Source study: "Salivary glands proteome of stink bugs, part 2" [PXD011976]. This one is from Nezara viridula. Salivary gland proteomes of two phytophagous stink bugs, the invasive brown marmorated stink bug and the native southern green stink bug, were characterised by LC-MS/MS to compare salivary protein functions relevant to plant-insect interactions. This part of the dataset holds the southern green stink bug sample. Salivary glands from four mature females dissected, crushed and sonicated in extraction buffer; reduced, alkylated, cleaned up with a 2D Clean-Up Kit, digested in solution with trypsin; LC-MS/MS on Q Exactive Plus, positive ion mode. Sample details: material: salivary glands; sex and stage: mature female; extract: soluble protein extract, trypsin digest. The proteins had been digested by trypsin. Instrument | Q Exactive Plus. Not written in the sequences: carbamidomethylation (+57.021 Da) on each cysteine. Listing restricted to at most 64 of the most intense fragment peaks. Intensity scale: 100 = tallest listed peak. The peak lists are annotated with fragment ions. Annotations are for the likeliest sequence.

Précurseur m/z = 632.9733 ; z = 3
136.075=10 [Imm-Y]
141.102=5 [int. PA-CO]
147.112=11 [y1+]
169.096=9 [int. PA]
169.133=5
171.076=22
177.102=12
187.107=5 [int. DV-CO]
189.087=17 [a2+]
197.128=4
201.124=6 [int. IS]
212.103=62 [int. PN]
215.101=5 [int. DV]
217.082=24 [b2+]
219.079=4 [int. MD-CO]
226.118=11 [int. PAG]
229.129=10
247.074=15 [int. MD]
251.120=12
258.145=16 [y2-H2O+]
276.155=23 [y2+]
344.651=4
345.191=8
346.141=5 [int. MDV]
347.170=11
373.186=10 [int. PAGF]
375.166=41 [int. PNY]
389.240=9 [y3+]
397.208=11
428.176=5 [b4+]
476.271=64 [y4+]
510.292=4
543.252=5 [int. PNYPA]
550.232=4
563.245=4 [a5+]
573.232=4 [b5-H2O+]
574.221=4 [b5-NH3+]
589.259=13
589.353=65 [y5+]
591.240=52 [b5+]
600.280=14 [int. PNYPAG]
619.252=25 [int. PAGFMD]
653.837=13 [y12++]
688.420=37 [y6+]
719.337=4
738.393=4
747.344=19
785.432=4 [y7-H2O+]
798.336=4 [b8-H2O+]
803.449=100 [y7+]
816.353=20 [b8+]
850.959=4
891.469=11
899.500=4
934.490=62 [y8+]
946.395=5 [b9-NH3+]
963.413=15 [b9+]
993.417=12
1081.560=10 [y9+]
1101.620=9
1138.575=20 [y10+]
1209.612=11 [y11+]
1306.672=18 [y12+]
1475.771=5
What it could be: {"TDPNYPAGFMDVISIEK": "99%"}
Elemental formula: C85H129N19O28S
Theoretical neutral mass: 1895.8975 Da
Precursor error: +0.3 ppm
Share of listed intensity explained: 82%
Taxon: Nezara viridula
Neutral mass: 1895.898 Da